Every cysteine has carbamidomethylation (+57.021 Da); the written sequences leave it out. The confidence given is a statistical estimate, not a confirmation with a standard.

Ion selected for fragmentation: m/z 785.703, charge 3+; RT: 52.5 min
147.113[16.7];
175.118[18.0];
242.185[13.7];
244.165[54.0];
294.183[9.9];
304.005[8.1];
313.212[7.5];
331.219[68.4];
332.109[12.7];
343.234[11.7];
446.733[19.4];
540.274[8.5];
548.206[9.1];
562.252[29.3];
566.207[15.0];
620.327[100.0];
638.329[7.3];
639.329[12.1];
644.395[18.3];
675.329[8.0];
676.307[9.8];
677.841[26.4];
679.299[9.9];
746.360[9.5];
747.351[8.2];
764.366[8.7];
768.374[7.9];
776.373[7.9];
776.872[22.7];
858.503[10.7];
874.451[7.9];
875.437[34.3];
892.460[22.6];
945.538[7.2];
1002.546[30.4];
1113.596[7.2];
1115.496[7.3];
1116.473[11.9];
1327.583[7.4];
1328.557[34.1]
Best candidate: QTYTQAASGDSDQGSDVSLTVPK
Confidence: 0.90
Lower-ranked matches: none in contention
Modified residues: none
Share of listed intensity explained: 25%
Backbone bonds with an ion: 8 of 22
Observed mass: 2354.087 Da
Order taken from the database: Q1-A7, S8-Q13, D16-V17, S18-T20
Interpreted peaks: y1 147.113, y2 244.165, y3 343.234, y6 644.395, b6-NH3 676.307, b7-H2O 746.360, b7 764.366, y8 858.503, y9 945.538, y10 1002.546, y11-NH3 1113.596

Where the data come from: Sample origin: Bos taurus. The sample: material: testes parenchyma. The protease used was trypsin. MS/MS on Q Exactive, fragmentation by HCD.